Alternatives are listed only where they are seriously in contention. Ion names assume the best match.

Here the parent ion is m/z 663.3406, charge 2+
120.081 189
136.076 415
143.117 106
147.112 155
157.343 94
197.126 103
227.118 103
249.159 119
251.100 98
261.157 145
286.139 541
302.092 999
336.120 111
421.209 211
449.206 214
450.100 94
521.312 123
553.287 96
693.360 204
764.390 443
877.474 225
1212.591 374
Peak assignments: 147.11 (y1), 261.16 (y2), 521.31 (y4), 693.36 (y6), 764.39 (y7), 877.47 (y8), 1212.59 (y11), 286.14 (b3), 449.21 (b4), 143.12 (a2), 421.21 (a4), 336.12 (int. GDY), 120.08 (Imm-F), 136.08 (Imm-Y)
Leading candidate: IGDYLAGDLFNK
Posterior probability: 0.99
Close rivals: n/a
Elemental formula: C61H92N14O19 | Calculated monoisotopic mass: 1324.6663 Da | Share of listed intensity explained: 67% | Bond coverage: 8 of 11 | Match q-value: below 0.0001 | Protein match: Short-chain dehydrogenase (BSQ49_07770, A0A3Q8CA16) | Position in protein: 257-268 | Protein's organism: Liquorilactobacillus hordei

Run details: Conditions of this sample: organism: Liquorilactobacillus hordei; strain: TMW 1.1822; material: whole culture cells; treatment: none (single culture); time: 10 hour; medium: water kefir medium. The proteins had been digested by trypsin. For these measurements the instrument was Q Exactive HF and fragmentation was done by HCD.